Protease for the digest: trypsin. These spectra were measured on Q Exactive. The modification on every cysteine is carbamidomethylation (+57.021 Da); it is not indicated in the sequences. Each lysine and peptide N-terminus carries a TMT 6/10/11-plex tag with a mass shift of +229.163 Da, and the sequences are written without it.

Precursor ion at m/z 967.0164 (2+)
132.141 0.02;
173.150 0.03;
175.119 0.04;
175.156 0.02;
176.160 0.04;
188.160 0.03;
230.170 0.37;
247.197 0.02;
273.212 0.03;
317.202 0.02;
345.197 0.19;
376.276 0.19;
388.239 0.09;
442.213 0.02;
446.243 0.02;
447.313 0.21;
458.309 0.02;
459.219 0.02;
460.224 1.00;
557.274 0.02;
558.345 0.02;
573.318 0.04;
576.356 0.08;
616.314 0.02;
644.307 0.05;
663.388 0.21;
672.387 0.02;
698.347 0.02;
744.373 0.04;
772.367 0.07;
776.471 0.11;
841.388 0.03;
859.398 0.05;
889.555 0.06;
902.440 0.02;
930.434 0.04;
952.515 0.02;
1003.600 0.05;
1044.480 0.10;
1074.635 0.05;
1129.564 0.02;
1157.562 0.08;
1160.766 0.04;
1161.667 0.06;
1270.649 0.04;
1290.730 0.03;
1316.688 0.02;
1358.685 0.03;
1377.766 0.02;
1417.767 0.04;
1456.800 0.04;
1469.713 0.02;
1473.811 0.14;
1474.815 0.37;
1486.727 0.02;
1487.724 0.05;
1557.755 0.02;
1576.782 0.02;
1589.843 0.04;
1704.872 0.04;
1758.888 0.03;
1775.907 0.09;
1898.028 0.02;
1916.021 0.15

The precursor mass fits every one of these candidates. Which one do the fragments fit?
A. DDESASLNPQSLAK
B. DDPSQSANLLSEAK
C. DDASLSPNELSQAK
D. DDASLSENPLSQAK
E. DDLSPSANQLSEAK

B

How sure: 99%
Ions assigned: 230.170: tag ion, 317.202: a1, 345.197: b1, 376.276: y1, 442.213: b2-H2O, 447.313: y2, 460.224: b2, 557.274: b3, 558.345: y3-H2O, 576.356: y3, 616.314: a4, 644.307: b4, 663.388: y4, 744.373: a5, 772.367: b5, 776.471: y5, 841.388: b6-H2O, 859.398: b6, 889.555: y6, 902.440: a7, 930.434: b7, 1003.600: y7, 1044.480: b8, 1074.635: y8, 1129.564: a9, 1157.562: b9, 1161.667: y9, 1270.649: b10, 1473.811: y12, 1486.727: b12, 1557.755: b13